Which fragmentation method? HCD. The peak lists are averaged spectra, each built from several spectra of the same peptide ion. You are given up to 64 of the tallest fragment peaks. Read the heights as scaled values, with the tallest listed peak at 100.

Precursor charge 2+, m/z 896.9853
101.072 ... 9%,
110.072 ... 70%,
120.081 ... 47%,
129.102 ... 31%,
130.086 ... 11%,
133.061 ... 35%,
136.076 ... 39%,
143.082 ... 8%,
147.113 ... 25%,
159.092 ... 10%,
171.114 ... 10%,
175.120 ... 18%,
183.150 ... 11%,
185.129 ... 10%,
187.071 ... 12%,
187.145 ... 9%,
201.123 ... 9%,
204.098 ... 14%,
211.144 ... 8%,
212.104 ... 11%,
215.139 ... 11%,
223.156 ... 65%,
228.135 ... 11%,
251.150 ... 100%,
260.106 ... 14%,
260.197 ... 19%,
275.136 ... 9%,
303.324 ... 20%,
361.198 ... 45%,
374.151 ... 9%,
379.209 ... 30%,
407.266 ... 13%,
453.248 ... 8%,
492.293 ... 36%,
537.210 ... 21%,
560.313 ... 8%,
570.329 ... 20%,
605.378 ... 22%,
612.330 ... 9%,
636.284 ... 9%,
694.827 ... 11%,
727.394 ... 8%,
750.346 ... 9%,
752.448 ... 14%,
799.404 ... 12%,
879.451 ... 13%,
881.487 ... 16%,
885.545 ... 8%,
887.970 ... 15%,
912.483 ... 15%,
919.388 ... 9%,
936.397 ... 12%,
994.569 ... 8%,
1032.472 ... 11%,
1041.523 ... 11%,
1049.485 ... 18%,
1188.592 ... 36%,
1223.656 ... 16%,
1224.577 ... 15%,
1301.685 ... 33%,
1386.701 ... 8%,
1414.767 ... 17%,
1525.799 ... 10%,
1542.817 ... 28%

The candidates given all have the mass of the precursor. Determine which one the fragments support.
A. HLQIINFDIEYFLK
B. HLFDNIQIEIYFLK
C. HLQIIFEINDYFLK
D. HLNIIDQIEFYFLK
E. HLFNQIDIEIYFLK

C

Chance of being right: 99%
Annotated peaks: {"101.072": "Imm-Q", "110.072": "Imm-H", "120.081": "Imm-F", "129.102": "y1-H2O", "130.086": "y1-NH3", "136.076": "Imm-Y", "147.113": "y1", "223.156": "a2", "228.135": "int IN", "251.150": "b2", "260.197": "y2", "361.198": "b3-H2O", "379.209": "b3", "407.266": "y3", "492.293": "b4", "570.329": "y4", "605.378": "b5", "612.330": "b10++", "752.448": "b6", "799.404": "y6", "881.487": "b7", "887.970": "p-H2O++", "912.483": "y7", "994.569": "b8", "1041.523": "y8", "1188.592": "y9", "1223.656": "b10", "1301.685": "y10", "1386.701": "b11", "1414.767": "y11", "1525.799": "y12-NH3", "1542.817": "y12"}